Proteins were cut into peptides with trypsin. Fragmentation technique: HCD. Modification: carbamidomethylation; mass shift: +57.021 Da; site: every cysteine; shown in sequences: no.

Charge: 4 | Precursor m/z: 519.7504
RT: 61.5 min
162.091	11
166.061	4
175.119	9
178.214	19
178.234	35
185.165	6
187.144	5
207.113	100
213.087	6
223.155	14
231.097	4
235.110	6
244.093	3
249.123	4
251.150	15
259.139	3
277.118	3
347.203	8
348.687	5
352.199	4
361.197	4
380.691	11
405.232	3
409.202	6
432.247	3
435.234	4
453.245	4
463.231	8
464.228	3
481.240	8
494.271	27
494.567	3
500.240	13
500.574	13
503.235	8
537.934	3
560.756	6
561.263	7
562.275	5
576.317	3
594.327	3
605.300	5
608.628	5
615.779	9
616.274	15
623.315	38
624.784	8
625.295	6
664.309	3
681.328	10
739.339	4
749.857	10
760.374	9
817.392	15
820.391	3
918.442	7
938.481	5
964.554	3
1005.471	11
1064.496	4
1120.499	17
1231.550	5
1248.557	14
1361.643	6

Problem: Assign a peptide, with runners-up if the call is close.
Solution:
1. SFETIHIQDSTGHEFATR | confident

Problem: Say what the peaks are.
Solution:
- 175.119: y1
- 207.113: a2
- 213.087: internal-ET-H2O
- 223.155: internal-IH-CO
- 231.097: internal-ET
- 235.110: b2
- 244.093: internal-QD
- 249.123: internal-FE-CO
- 251.150: internal-IH
- 259.139: y2-NH3
- 277.118: internal-FE
- 347.203: y3
- 352.199: internal-TIH
- 380.691: y6 2+
- 409.202: y7 2+
- 481.240: internal-ETIH
- 494.271: y4
- 500.240: y13 3+
- 500.574: y13 3+ 13C
- 503.235: y9 2+
- 537.934: y14 3+
- 560.756: y10 2+
- 605.300: y5-H2O
- 615.779: y11-H2O 2+
- 616.274: y11-NH3 2+
- 623.315: y5
- 624.784: y11 2+
- 681.328: y12 2+
- 749.857: y13 2+
- 760.374: y6
- 817.392: y7
- 918.442: y8
- 938.481: b8-H2O
- 1005.471: y9
- 1120.499: y10
- 1248.557: y11
- 1361.643: y12